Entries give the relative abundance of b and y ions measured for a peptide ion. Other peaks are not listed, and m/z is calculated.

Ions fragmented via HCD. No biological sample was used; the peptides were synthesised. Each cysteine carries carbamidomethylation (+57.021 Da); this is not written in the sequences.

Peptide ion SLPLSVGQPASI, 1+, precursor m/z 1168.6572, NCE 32
132.102:1 <y_1> | 201.123:6 <b_2> | 219.134:9 <y_2> | 290.171:4 <y_3> | 298.176:50 <b_3> |
387.224:100 <y_4> | 411.260:11 <b_4> | 498.292:9 <b_5> | 515.282:7 <y_5> | 572.304:5 <y_6> |
597.361:6 <b_6> | 654.382:6 <b_7> | 758.404:5 <y_8> | 782.441:10 <b_8> | 879.493:1 <b_9> |
950.531:5 <b_10> | 968.541:22 <y_10> | 1037.563:1 <b_11>

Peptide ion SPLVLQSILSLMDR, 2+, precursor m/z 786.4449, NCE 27
175.119:42 <y_1> | 185.092:18 <b_2> | 298.176:78 <b_3> | 397.245:100 <b_4> | 421.186:43 <y_3> |
510.329:45 <b_5> | 621.302:46 <y_5> | 734.387:47 <y_6> | 934.503:52 <y_8> | 1062.561:97 <y_9> |
1175.645:95 <y_10> | 1274.714:58 <y_11>

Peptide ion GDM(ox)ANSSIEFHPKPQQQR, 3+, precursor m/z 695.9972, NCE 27
175.119:3 <y_1> | 320.091:35 <b_3> | 391.128:14 <b_4> | 441.251:10 <y_7^2> | 509.781:5 <y_8^2> |
647.836:13 <y_10^2> | 656.347:6 <y_5> | 704.378:19 <y_11^2> | 747.894:42 <y_12^2> | 791.410:84 <y_13^2> |
848.432:100 <y_14^2> | 881.495:17 <y_7> | 883.950:90 <y_15^2> | 957.468:5 <y_16^2>

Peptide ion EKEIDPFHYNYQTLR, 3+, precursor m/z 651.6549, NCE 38
175.119:27 <y_1> | 258.145:10 <b_2> | 288.203:6 <y_2> | 387.187:16 <b_3> | 389.251:12 <y_3> |
500.271:5 <b_4> | 517.309:13 <y_4> | 547.773:62 <y_8^2> | 580.275:1 <b_9^2> | 615.298:3 <b_5> |
621.307:8 <y_9^2> | 669.833:34 <y_10^2> | 680.373:23 <y_5> | 712.351:1 <b_6> | 718.828:2 <b_11^2> |
727.347:6 <y_11^2> | 783.889:1 <y_12^2> | 794.416:67 <y_6> | 848.410:3 <y_13^2> | 859.420:3 <b_7> |
957.479:100 <y_7> | 1094.538:38 <y_8> | 1241.606:10 <y_9> | 1338.659:10 <y_10> | 1453.686:2 <y_11>

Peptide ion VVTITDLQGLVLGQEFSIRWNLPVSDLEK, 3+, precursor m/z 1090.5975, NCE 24
147.113:12 <y_1> | 199.144:46 <b_2> | 300.192:69 <b_3> | 389.239:5 <y_3> | 413.276:28 <b_4> |
514.324:19 <b_5> | 629.350:29 <b_6> | 678.867:18 <y_11^2> | 735.409:9 <y_12^2> | 742.435:25 <b_7> |
778.925:11 <y_13^2> | 787.420:20 <y_7> | 852.459:24 <y_14^2> | 870.493:27 <b_8> | 900.504:8 <y_8> |
916.981:10 <y_15^2> | 981.010:14 <y_16^2> | 1009.521:100 <y_17^2> | 1040.599:22 <b_10> | 1066.063:54 <y_18^2> |
1115.597:44 <y_19^2> | 1139.667:19 <b_11> | 1172.139:11 <y_20^2> | 1200.650:96 <y_21^2> | 1264.679:39 <y_22^2> |
1321.221:13 <y_23^2> | 1356.727:10 <y_11> | 1378.734:24 <y_24^2> | 1429.258:42 <y_25^2> | 1485.800:12 <y_26^2> |
1536.324:17 <y_27^2>

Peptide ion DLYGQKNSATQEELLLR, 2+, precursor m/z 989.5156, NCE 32
175.119:63 <y_1> | 229.118:61 <b_2> | 288.203:31 <y_2> | 392.182:44 <b_3> | 401.287:30 <y_3> |
449.203:30 <b_4> | 514.371:36 <y_4> | 577.262:14 <b_5> | 603.791:2 <b_11^2> | 643.414:35 <y_5> |
668.312:2 <b_12^2> | 701.388:47 <y_12^2> | 705.357:8 <b_6> | 732.834:4 <b_13^2> | 765.418:7 <y_13^2> |
772.456:26 <y_6> | 793.928:37 <y_14^2> | 819.400:18 <b_7> | 875.460:45 <y_15^2> | 900.515:29 <y_7> |
906.432:8 <b_8> | 932.002:18 <y_16^2> | 977.469:5 <b_9> | 1001.563:57 <y_8> | 1072.600:45 <y_9> |
1159.632:78 <y_10> | 1273.675:100 <y_11> | 1401.770:24 <y_12>

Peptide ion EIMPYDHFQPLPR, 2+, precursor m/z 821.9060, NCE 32
175.119:4 <y_1> | 243.134:40 <b_2> | 272.172:14 <y_2> | 374.174:2 <b_3> | 385.256:2 <y_3> |
447.751:12 <y_7^2> | 471.227:1 <b_4> | 482.309:39 <y_4> | 505.264:8 <y_8^2> | 586.796:11 <y_9^2> |
610.367:17 <y_5> | 635.322:100 <y_10^2> | 700.843:32 <y_11^2> | 749.317:1 <b_6> | 757.436:29 <y_6> |
886.376:2 <b_7> | 894.494:41 <y_7> | 1009.521:21 <y_8> | 1033.445:2 <b_8> | 1161.503:2 <b_9> |
1172.585:15 <y_9> | 1269.637:73 <y_10> | 1371.640:1 <b_11> | 1400.678:10 <y_11>

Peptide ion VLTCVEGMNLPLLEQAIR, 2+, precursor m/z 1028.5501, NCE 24
175.119:11 <y_1> | 213.160:7 <b_2> | 288.203:6 <y_2> | 314.207:7 <b_3> | 359.240:6 <y_3> |
474.238:10 <b_4> | 487.299:10 <y_4> | 573.307:6 <b_5> | 616.341:17 <y_5> | 702.349:11 <b_6> |
729.425:9 <y_6> | 759.371:4 <b_7> | 842.509:3 <y_7> | 871.950:5 <y_15^2> | 890.411:9 <b_8> |
922.474:5 <y_16^2> | 939.562:100 <y_8> | 1004.454:12 <b_9> | 1052.646:20 <y_9> | 1117.538:31 <b_10> |
1166.689:35 <y_10> | 1297.730:13 <y_11> | 1327.675:2 <b_12> | 1354.751:41 <y_12> | 1483.794:35 <y_13> |
1582.862:12 <y_14>

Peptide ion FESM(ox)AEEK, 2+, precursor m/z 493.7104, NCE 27
147.113:3 <y_1> | 276.155:8 <y_2> | 277.118:39 <b_2> | 476.235:4 <y_4> | 623.271:4 <y_5> |
710.303:100 <y_6> | 839.345:28 <y_7>

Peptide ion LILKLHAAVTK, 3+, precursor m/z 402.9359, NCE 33
147.113:65 <y_1> | 227.175:40 <b_2> | 248.160:63 <y_2> | 313.685:37 <y_6^2> | 347.229:20 <y_3> |
359.752:4 <b_6^2> | 370.227:24 <y_7^2> | 395.271:4 <b_7^2> | 418.266:31 <y_4> | 430.789:5 <b_8^2> |
434.274:81 <y_8^2> | 468.354:7 <b_4> | 489.303:60 <y_5> | 490.816:91 <y_9^2> | 547.358:26 <y_10^2> |
626.362:78 <y_6> | 739.446:100 <y_7> | 867.541:26 <y_8>

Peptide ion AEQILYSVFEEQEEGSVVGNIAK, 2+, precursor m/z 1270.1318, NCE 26
147.113:19 <y_1> | 218.150:24 <y_2> | 329.146:78 <b_3> | 331.234:21 <y_3> | 442.230:86 <b_4> |
502.298:100 <y_5> | 555.314:33 <b_5> | 601.367:37 <y_6> | 718.377:36 <b_6> | 844.489:38 <y_9> |
973.531:28 <y_10> | 1359.675:64 <y_13> | 1488.718:81 <y_14> | 1635.786:91 <y_15> | 1734.854:30 <y_16> |
1821.886:94 <y_17>

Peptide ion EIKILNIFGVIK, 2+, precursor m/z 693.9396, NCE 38
147.113:63 <y_1> | 243.134:10 <b_2> | 260.197:61 <y_2> | 356.224:3 <b_6^2> | 359.265:13 <y_3> |
371.229:10 <b_3> | 416.287:52 <y_4> | 452.287:10 <y_8^2> | 484.313:34 <b_4> | 563.355:63 <y_5> |
572.876:9 <y_10^2> | 597.397:6 <b_5> | 676.439:30 <y_6> | 711.440:12 <b_6> | 790.482:46 <y_7> |
824.524:7 <b_7> | 903.566:100 <y_8> | 1016.650:61 <y_9> | 1028.614:4 <b_9> | 1127.682:4 <b_10> |
1144.745:25 <y_10>

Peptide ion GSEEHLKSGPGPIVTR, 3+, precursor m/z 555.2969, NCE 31
145.061:19 <b_2> | 175.119:31 <y_1> | 274.103:9 <b_3> | 276.167:12 <y_2> | 293.190:70 <y_5^2> |
321.700:3 <y_6^2> | 370.227:69 <y_7^2> | 375.235:44 <y_3> | 398.737:13 <y_8^2> | 403.146:5 <b_4> |
434.712:6 <b_8^2> | 463.222:12 <b_9^2> | 488.319:32 <y_4> | 506.301:55 <y_10^2> | 511.749:11 <b_10^2> |
562.843:56 <y_11^2> | 585.372:100 <y_5> | 588.786:6 <b_12^2> | 631.372:89 <y_12^2> | 642.393:94 <y_6> |
645.328:14 <b_13^2> | 653.289:38 <b_6> | 694.862:6 <b_14^2> | 695.894:32 <y_13^2> | 739.446:33 <y_7> |
760.415:19 <y_14^2> | 781.384:11 <b_7> | 796.468:23 <y_8> | 868.416:10 <b_8> | 883.500:53 <y_9> |
925.437:17 <b_9> | 1011.595:14 <y_10> | 1079.512:6 <b_11> | 1124.679:4 <y_11>